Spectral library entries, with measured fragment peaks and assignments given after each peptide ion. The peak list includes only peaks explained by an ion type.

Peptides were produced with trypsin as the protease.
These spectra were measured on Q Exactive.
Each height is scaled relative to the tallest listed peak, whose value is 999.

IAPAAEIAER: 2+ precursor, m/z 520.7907
mass: 141.102, int: 448, id: internal AP-CO
mass: 157.133, int: 226, id: a2
mass: 169.097, int: 443, id: internal AP
mass: 175.118, int: 441, id: y1
mass: 185.128, int: 130, id: b2
mass: 201.086, int: 56, id: internal AE
mass: 240.133, int: 184, id: internal APA
mass: 272.123, int: 31, id: internal AAE
mass: 304.160, int: 45, id: y2
mass: 311.171, int: 13, id: internal APAA
mass: 314.169, int: 25, id: internal AEI
mass: 358.172, int: 14, id: y3-NH3
mass: 369.175, int: 120, id: internal PAAE
mass: 375.197, int: 140, id: y3
mass: 428.728, int: 708, id: y8^2
mass: 482.259, int: 45, id: internal PAAEI
mass: 488.281, int: 251, id: y4
mass: 617.323, int: 250, id: y5
mass: 688.360, int: 999, id: y6
mass: 741.390, int: 16, id: y7-H2O
mass: 759.397, int: 909, id: y7
mass: 838.435, int: 13, id: y8-H2O
mass: 839.417, int: 12, id: y8-NH3
mass: 856.449, int: 684, id: y8
mass: 927.487, int: 78, id: y9
Probability correct: 0.99

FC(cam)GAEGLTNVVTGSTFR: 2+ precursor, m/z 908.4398
mass: 171.112, int: 100, id: internal GL
mass: 175.119, int: 429, id: y1
mass: 201.087, int: 90, id: internal AE
mass: 201.123, int: 198, id: internal VT
mass: 215.138, int: 137, id: internal LT
mass: 289.096, int: 172, id: internal C(cam)GA
mass: 300.154, int: 40, id: internal EGL
mass: 308.105, int: 235, id: b2
mass: 322.186, int: 40, id: y2
mass: 365.126, int: 292, id: b3
mass: 408.169, int: 47, id: a4
mass: 418.138, int: 93, id: internal C(cam)GAE
mass: 423.233, int: 34, id: y3
mass: 436.163, int: 77, id: b4
mass: 510.266, int: 31, id: y4
mass: 567.287, int: 193, id: y5
mass: 668.335, int: 375, id: y6
mass: 767.403, int: 515, id: y7
mass: 866.472, int: 162, id: y8
mass: 980.516, int: 412, id: y9
mass: 1081.564, int: 999, id: y10
mass: 1194.644, int: 208, id: y11
mass: 1251.667, int: 799, id: y12
mass: 1362.691, int: 29, id: y13-H2O
mass: 1380.711, int: 473, id: y13
mass: 1451.741, int: 83, id: y14
mass: 1508.768, int: 447, id: y15
Probability correct: 0.99

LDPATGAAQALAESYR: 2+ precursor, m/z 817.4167
mass: 136.076, int: 999, id: imm Y
mass: 141.102, int: 260, id: internal PA-CO
mass: 169.097, int: 323, id: internal PA
mass: 175.119, int: 815, id: y1
mass: 201.123, int: 494, id: a2
mass: 229.118, int: 295, id: b2
mass: 326.170, int: 67, id: b3
mass: 397.208, int: 75, id: b4
mass: 425.213, int: 89, id: y3
mass: 554.257, int: 57, id: y4
mass: 555.278, int: 51, id: b6
mass: 625.294, int: 227, id: y5
mass: 694.354, int: 236, id: y14-H2O^2
mass: 703.355, int: 336, id: y14^2
mass: 738.380, int: 195, id: y6
mass: 809.420, int: 323, id: y7
mass: 937.471, int: 274, id: y8
mass: 1008.513, int: 484, id: y9
mass: 1079.550, int: 157, id: y10
mass: 1136.571, int: 511, id: y11
mass: 1237.617, int: 432, id: y12
mass: 1308.660, int: 79, id: y13
Probability correct: 0.99

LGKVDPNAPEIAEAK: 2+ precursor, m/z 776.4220
mass: 130.086, int: 141, id: y1-NH3
mass: 143.118, int: 87, id: a2
mass: 147.112, int: 199, id: y1
mass: 171.113, int: 104, id: b2
mass: 186.123, int: 310, id: internal GK
mass: 201.087, int: 72, id: internal AE
mass: 201.123, int: 104, id: y2-NH3
mass: 218.150, int: 190, id: y2
mass: 299.207, int: 187, id: b3
mass: 327.129, int: 31, id: internal DPN
mass: 329.181, int: 25, id: y3-H2O
mass: 343.196, int: 35, id: internal KVD
mass: 380.264, int: 160, id: b4-H2O
mass: 398.167, int: 40, id: internal DPNA
mass: 398.275, int: 392, id: b4
mass: 400.218, int: 74, id: y4-H2O
mass: 411.223, int: 35, id: internal APEI
mass: 418.229, int: 97, id: y4
mass: 509.235, int: 31, id: internal PNAPE
mass: 513.303, int: 506, id: b5
mass: 531.312, int: 72, id: y5
mass: 540.266, int: 33, id: internal PEIAE
mass: 611.302, int: 42, id: internal PEIAEA
mass: 622.320, int: 36, id: internal PNAPEI
mass: 691.366, int: 85, id: y13^2
mass: 757.406, int: 333, id: y7
mass: 795.436, int: 38, id: b8
mass: 828.445, int: 117, id: y8
mass: 942.486, int: 77, id: y9
mass: 1021.529, int: 79, id: b10
mass: 1039.540, int: 999, id: y10
mass: 1154.568, int: 424, id: y11
mass: 1253.639, int: 155, id: y12
mass: 1334.697, int: 42, id: b13
mass: 1405.738, int: 24, id: b14
Probability correct: 0.99

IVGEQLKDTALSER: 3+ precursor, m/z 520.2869
mass: 175.119, int: 969, id: y1
mass: 185.165, int: 830, id: a2
mass: 213.159, int: 213, id: b2
mass: 304.161, int: 98, id: y2
mass: 315.129, int: 463, id: internal GEQ
mass: 391.192, int: 131, id: y3
mass: 428.215, int: 69, id: internal GEQL
mass: 571.813, int: 118, id: y10-H2O^2
mass: 575.313, int: 130, id: y5
mass: 673.847, int: 568, id: y12^2
mass: 676.361, int: 503, id: y6
mass: 723.382, int: 442, id: y13^2
mass: 791.388, int: 999, id: y7
mass: 901.466, int: 32, id: y8-H2O
mass: 919.482, int: 555, id: y8
mass: 1032.570, int: 216, id: y9
mass: 1160.628, int: 27, id: y10
Probability correct: 0.99